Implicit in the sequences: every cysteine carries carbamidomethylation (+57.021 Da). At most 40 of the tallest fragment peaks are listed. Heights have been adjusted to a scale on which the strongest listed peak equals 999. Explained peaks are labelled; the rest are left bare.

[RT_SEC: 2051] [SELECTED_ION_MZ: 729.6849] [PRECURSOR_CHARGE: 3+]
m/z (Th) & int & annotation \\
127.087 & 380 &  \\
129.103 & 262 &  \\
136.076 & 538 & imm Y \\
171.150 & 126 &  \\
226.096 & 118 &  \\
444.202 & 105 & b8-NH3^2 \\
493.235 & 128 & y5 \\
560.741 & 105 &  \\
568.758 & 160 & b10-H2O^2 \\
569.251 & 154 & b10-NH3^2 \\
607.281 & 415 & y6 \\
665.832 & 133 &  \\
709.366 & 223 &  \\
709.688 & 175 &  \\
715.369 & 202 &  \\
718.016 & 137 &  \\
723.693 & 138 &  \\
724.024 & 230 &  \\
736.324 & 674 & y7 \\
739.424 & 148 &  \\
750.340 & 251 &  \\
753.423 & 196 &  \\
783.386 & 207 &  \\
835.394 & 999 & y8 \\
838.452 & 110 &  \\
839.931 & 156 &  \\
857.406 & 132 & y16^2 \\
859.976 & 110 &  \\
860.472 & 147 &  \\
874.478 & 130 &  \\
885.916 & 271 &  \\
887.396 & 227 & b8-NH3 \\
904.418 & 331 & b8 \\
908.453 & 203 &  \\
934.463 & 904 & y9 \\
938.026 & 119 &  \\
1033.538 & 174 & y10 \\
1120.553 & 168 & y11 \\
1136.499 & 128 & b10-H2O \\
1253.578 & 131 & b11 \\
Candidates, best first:
1) STREDSGK(carb)YSVVVENSSGSR, probability 40%
2) something else, probability 60%

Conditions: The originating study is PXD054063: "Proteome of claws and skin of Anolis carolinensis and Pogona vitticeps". The study's record names Anolis carolinensis and Pogona vitticeps. Tissue lysed in urea/thiourea/CHAPSO/DTT at 70 °C, homogenized, reduced, alkylated, SP3 bead cleanup, trypsin/LysC digestion, SPE; nano-LC Ultimate 3000 with Orbitrap Exploris 480 and FAIMS. Recorded for this sample: material: back skin. Digestion: trypsin. Data were collected with HCD fragmentation on Orbitrap Exploris 480.